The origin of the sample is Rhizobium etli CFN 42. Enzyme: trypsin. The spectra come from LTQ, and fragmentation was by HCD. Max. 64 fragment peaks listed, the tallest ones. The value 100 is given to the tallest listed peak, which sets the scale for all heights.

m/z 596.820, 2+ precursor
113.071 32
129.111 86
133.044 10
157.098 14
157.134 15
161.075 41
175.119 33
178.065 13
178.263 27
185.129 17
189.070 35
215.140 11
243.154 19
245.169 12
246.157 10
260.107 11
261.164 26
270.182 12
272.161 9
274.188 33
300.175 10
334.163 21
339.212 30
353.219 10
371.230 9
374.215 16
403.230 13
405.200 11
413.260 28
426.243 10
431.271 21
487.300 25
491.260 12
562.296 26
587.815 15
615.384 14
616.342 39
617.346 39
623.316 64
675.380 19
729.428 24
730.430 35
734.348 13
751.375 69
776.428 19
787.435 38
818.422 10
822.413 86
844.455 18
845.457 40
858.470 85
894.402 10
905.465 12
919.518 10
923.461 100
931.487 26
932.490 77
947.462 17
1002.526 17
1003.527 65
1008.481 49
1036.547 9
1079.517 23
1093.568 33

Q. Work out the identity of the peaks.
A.
mz,ion
175.119,y1
274.188,y2
403.230,y3
623.316,y5
751.375,y6
822.413,y7
923.461,y8
1036.547,y9
1093.568,y10
157.098,b2
270.182,b3
371.230,b4
734.348,y6-17
353.219,b4-18
587.815,p-18^2
272.161,int(GLT)

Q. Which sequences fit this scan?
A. VGLTAQGYEVR (prob. 0.99)
Another precursor seems to contribute: GMASDIEIQAR, 2+, precursor 595.80. Ions: b2 189.070, y2 246.157, b3 260.107, y3 374.215, y4 487.300, y5 616.342, y6 729.428, y7 844.455, y8 931.487, y9 1002.526